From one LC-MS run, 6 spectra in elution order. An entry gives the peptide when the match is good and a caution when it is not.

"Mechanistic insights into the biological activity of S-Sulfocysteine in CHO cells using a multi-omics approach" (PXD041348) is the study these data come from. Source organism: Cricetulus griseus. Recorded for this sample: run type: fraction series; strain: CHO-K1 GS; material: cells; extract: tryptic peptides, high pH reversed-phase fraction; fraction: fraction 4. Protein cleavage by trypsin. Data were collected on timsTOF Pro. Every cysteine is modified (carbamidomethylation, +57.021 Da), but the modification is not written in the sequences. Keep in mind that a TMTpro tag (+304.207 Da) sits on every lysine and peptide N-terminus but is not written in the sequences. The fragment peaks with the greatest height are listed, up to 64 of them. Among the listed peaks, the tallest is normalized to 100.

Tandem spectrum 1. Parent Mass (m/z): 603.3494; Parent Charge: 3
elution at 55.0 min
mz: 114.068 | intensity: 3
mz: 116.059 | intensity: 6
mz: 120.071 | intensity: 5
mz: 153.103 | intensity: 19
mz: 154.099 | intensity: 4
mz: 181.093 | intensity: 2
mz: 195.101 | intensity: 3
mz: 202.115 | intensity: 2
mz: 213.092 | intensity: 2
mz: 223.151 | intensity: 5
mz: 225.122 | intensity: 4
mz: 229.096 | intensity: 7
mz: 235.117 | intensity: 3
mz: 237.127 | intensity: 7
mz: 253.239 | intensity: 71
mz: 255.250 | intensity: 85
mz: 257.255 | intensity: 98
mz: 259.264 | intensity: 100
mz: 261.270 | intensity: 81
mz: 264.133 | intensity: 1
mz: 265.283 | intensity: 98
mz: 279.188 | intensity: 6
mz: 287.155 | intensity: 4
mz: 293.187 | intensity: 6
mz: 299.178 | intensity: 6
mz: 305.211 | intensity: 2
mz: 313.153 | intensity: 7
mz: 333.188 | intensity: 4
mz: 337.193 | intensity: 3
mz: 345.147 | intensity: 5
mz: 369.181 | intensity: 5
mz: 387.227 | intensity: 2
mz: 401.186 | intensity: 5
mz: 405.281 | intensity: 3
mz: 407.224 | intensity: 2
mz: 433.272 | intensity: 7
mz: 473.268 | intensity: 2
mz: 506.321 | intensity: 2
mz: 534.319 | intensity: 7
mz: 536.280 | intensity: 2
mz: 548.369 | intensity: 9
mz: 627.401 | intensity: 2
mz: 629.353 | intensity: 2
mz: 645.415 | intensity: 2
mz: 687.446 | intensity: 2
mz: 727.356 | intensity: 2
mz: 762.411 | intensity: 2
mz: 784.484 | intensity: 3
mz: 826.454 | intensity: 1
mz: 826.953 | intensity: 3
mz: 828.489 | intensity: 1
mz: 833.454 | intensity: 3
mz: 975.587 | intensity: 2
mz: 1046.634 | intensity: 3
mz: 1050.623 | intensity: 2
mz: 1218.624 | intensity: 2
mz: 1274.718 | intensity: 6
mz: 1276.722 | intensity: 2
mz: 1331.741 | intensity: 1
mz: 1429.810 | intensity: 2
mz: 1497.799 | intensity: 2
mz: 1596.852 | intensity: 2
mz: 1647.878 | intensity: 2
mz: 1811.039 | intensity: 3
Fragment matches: 548.369 [y2+], 975.587 [y6+], 1046.634 [y7+], 1274.718 [y9+], 433.272 [b1+], 534.319 [b2+], 762.411 [b4+], 833.454 [b5+], 687.446 [y3-NH3+], 629.353 [y9-NH3++], 405.281 [a1+], 506.321 [a2+], 305.211 [cleaved tag]
Putative peptide: QTPMASSPRPK
Posterior probability: 90%
Theoretical neutral mass: 1807.0271 Da; Error: -0.4 ppm; Bond coverage: 5 of 10; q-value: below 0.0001; From protein: Heterochromatin protein 1-binding protein 3 (Hp1bp3, G3I486); Residues the ladder does not order: P3-M4, S6-R9, P10-K11

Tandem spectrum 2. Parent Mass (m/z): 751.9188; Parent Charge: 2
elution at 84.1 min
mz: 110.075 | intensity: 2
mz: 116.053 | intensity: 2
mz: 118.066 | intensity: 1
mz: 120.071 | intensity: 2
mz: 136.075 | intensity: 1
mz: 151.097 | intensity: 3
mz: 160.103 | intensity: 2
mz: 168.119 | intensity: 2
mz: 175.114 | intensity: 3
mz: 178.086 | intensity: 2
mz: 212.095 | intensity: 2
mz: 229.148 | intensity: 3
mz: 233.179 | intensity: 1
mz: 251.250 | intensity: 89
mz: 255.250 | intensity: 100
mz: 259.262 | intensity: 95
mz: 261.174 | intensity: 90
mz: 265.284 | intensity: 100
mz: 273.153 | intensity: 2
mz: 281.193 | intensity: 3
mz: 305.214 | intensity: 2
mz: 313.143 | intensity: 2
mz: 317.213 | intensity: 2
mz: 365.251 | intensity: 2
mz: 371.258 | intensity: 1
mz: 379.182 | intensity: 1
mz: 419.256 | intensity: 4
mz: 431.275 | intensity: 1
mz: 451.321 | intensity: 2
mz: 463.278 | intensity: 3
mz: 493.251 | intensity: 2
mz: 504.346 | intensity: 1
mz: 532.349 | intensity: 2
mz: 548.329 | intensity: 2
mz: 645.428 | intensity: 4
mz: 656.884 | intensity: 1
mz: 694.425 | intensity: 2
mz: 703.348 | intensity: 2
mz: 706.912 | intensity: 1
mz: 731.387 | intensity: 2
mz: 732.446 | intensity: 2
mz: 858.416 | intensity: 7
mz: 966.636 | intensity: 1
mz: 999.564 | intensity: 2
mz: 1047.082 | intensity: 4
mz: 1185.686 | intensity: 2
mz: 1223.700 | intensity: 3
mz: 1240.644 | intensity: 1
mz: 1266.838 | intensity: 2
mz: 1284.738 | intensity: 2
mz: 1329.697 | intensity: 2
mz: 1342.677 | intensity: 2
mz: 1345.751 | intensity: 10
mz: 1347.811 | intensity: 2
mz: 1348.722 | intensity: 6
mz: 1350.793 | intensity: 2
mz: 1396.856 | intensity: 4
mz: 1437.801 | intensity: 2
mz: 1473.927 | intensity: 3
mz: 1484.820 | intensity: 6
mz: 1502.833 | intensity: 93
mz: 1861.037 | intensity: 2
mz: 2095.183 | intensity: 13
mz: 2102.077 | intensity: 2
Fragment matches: 451.321 [y1+], 858.416 [y4+], 419.256 [b1+], 532.349 [b2+], 645.428 [b3+], 732.446 [b4+], 504.346 [a2+], 1502.833 [p+], 305.214 [cleaved tag]
Putative peptide: NLLSCCK
Posterior probability: 90%
Theoretical neutral mass: 1501.8242 Da; Error: -0.8 ppm; Bond coverage: 5 of 6; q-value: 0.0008; Residues the ladder does not order: none

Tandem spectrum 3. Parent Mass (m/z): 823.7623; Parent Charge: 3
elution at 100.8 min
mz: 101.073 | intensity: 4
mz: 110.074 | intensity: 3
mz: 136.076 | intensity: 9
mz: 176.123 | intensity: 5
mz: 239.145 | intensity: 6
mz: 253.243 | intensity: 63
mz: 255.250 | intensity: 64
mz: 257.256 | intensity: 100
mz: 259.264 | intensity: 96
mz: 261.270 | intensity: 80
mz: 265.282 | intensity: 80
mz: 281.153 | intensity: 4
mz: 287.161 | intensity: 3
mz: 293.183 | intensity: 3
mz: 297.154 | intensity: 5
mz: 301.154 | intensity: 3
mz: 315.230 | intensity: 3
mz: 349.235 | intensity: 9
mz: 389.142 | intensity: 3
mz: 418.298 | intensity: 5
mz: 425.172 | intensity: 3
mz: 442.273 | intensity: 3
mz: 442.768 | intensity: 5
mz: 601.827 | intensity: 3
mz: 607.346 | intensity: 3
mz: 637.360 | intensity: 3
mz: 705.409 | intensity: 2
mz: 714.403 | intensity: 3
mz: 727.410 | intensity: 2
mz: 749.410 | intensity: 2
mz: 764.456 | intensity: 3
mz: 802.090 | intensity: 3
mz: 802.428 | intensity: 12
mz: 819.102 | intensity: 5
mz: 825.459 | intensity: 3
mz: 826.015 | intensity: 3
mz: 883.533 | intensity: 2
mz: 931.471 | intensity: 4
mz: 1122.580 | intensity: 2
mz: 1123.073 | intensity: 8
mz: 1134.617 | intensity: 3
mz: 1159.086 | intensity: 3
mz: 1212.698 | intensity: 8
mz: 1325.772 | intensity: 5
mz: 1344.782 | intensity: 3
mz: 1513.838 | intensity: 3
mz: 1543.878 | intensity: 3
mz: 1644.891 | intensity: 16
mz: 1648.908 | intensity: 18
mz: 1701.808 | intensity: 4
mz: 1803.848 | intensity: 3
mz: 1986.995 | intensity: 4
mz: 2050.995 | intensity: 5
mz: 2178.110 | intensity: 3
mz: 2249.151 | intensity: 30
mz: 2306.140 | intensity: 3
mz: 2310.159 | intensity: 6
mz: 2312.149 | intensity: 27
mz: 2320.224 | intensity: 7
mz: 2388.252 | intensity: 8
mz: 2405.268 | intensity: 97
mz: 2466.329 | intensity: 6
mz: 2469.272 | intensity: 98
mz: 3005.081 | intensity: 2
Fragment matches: 883.533 [y4+], 442.273 [y4++], 418.298 [b1+], 802.428 [p-CH4SO+++], 2469.272 [p+], 136.076 [imm. Y]
Putative peptide: IQM(ox)GTLCYSPDFEKR
Posterior probability: 60%

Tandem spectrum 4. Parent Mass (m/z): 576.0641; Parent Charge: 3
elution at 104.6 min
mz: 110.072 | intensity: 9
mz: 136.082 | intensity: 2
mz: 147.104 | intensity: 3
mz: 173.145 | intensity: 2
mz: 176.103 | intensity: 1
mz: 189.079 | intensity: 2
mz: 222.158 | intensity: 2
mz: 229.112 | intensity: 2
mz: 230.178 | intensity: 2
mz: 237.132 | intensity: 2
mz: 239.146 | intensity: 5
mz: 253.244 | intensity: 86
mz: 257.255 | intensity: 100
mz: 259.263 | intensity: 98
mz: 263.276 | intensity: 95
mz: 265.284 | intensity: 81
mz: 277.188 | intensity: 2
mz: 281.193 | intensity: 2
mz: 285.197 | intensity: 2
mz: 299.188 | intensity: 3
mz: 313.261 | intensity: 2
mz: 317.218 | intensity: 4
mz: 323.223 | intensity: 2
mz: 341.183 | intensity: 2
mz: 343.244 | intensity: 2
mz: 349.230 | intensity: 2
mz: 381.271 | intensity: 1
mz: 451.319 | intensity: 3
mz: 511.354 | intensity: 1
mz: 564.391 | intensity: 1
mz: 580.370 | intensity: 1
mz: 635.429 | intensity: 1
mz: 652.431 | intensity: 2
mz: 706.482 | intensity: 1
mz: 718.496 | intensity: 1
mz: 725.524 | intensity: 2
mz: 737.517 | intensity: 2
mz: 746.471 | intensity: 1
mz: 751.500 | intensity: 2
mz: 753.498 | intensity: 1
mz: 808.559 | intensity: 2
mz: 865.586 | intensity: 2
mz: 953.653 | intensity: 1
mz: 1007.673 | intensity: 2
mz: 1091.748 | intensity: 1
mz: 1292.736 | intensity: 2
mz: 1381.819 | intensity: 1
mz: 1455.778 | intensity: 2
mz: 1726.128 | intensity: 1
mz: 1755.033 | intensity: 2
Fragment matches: 451.319 [y1+], 635.429 [y3+], 706.482 [y4+], 737.517 [b1+], 808.559 [b2+], 1091.748 [b5+]
Putative peptide: KAVLAALK
Posterior probability: 90%
Theoretical neutral mass: 1725.1698 Da; Error: +0.4 ppm; Bond coverage: 5 of 7; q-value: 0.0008; Residues the ladder does not order: V3-L4, A6-L7

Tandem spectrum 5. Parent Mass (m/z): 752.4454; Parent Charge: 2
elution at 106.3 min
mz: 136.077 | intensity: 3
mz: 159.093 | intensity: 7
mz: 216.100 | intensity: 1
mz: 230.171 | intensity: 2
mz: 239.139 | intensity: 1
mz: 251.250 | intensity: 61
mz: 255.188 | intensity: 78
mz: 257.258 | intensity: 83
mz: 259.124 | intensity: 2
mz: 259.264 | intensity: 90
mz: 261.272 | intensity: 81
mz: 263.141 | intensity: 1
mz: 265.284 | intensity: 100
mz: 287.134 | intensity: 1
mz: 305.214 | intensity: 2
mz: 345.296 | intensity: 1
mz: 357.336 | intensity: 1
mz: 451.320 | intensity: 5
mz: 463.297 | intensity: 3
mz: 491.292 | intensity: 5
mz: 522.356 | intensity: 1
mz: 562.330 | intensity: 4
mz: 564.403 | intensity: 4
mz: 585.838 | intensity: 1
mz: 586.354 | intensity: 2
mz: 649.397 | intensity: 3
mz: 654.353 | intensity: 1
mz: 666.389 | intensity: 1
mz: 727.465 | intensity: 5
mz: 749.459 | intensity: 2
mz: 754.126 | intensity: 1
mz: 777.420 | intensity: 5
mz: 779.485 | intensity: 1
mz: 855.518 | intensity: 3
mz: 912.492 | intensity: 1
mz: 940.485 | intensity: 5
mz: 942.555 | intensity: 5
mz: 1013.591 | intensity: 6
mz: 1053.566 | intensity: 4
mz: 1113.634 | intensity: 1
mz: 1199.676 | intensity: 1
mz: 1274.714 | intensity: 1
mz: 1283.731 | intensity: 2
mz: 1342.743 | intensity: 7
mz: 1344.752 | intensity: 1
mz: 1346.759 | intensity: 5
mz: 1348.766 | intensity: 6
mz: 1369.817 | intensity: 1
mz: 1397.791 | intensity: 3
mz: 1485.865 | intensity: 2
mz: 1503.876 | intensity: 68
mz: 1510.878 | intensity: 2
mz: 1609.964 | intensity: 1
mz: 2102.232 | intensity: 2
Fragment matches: 451.320 [y1+], 564.403 [y2+], 727.465 [y3+], 855.518 [y4+], 942.555 [y5+], 1013.591 [y6+], 491.292 [b1+], 562.330 [b2+], 777.420 [b4+], 940.485 [b5+], 1053.566 [b6+], 463.297 [a1+], 912.492 [a5+], 1503.876 [p+], 136.077 [imm. Y], 159.093 [imm. W], 305.214 [cleaved tag]
Putative peptide: WASQYLK
Posterior probability: 90%
Theoretical neutral mass: 1502.8742 Da; Error: +1.3 ppm; Bond coverage: 6 of 6; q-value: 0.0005; From protein: Endoplasmic reticulum resident protein 29 (Erp29, G3H284); Residues the ladder does not order: none

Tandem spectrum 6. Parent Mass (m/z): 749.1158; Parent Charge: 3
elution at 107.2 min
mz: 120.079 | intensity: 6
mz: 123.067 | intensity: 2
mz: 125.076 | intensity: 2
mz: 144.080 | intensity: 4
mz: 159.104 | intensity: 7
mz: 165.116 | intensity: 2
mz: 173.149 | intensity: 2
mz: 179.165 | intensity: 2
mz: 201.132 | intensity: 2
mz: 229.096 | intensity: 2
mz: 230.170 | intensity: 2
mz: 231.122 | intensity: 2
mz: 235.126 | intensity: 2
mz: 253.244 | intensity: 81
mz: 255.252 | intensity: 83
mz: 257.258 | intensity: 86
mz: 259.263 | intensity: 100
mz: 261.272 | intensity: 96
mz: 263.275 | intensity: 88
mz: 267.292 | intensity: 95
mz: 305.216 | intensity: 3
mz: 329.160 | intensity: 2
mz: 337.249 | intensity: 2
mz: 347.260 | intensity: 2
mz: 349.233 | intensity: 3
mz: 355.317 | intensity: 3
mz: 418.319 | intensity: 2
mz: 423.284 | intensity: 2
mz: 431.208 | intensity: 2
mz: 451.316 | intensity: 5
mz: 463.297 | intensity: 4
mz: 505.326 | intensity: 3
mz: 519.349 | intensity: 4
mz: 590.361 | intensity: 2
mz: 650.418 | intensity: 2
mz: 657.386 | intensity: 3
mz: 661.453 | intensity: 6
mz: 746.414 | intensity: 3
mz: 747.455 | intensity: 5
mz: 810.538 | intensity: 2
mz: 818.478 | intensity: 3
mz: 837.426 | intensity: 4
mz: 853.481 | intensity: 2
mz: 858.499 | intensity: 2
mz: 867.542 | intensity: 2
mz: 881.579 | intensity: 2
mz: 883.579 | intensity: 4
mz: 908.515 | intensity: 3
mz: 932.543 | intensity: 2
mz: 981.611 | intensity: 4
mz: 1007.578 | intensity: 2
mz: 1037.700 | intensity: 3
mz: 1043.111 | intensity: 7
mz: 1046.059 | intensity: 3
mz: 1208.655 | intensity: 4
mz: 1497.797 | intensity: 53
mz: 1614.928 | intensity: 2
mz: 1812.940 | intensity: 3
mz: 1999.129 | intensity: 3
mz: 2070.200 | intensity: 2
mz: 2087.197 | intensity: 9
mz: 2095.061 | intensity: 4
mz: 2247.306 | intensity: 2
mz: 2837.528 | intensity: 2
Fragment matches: 451.316 [y1+], 1037.700 [y4+], 519.349 [y4++], 505.326 [b2+], 747.455 [b4+], 818.478 [b5+], 932.543 [b6+], 1208.655 [b8+], 120.079 [imm. F]
Putative peptide: SLLEANFEPGKK
Posterior probability: 90%
Theoretical neutral mass: 2244.3300 Da; Error: -2.0 ppm; Bond coverage: 6 of 11; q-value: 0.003; Residues the ladder does not order: S1-L2, L3-E4, F7-E8, P9-K11